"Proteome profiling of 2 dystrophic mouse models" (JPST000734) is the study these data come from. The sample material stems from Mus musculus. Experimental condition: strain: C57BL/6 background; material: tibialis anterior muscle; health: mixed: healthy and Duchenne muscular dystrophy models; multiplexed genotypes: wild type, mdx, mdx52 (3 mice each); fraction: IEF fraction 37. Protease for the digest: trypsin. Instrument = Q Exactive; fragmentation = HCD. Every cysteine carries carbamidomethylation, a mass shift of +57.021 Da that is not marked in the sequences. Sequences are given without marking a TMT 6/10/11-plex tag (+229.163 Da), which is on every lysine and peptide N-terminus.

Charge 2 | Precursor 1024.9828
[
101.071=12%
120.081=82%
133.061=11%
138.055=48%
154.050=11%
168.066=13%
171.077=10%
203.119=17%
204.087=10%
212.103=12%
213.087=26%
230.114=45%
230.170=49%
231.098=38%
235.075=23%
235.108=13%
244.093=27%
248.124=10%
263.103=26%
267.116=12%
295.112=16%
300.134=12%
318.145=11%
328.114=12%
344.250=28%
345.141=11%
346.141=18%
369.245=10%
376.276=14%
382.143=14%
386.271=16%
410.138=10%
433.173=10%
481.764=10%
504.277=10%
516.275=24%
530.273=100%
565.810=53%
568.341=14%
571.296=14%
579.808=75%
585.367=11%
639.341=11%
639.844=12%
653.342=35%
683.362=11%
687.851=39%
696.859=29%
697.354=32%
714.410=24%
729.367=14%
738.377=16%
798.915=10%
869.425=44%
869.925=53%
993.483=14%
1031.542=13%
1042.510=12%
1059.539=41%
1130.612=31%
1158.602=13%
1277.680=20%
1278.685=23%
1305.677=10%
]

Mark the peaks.
101.07 Q immonium, 120.08 F immonium, 230.11 y2-18, 230.17 whole tag, 231.10 y2-17, 235.08 int. SM[Oxidation], 235.11 int. FS, 244.09 int. DQ, 248.12 y2, 263.10 int. FD, 267.12 int. M[Oxidation]F-28, 295.11 int. M[Oxidation]F, 345.14 y3-18, 382.14 int. FSM[Oxidation], 386.27 b1, 410.14 int. M[Oxidation]FD, 530.27 b9^2, 568.34 b4-17, 571.30 b10-17^2, 579.81 b10^2, 585.37 b4, 653.34 b11^2, 687.85 b12-18^2, 696.86 b12^2, 697.35 b12^2 M+1, 714.41 b5, 1031.54 a9, 1042.51 b9-17, 1059.54 b9, 1130.61 a10, 1158.60 b10, 1277.68 a11, 1278.69 a11 M+1, 1305.68 b11

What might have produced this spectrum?
RAGAEGSSNVFSM[Oxidation]FDQT
Probability correct: 99%

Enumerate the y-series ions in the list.
y2.